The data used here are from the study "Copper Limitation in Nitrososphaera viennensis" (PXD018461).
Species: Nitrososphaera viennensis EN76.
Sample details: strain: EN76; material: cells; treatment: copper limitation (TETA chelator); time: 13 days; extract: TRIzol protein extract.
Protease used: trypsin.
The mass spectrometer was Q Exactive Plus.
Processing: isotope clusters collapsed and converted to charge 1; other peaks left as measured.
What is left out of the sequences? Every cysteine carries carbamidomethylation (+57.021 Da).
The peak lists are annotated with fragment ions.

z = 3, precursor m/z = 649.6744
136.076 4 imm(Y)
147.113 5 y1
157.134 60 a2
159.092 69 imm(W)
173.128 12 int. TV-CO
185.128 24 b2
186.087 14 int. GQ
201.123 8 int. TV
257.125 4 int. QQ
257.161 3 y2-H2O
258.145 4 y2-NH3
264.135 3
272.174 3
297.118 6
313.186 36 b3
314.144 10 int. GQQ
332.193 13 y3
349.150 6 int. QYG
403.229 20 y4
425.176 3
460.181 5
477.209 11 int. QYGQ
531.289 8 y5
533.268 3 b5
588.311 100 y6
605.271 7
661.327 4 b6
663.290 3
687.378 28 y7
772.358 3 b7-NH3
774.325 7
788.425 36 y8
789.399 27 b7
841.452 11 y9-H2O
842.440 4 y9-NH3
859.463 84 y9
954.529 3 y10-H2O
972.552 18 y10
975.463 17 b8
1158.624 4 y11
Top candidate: AIQYGQQWLATVGQAGQK
Confidence in the match: almost certain, 99%
Runners-up: -
Formula: C87H135N25O26
Explained intensity: 95%
Bonds covered: 14 of 17
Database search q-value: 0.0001
Species: Nitrososphaera viennensis
Measured neutral mass: 1946.001 Da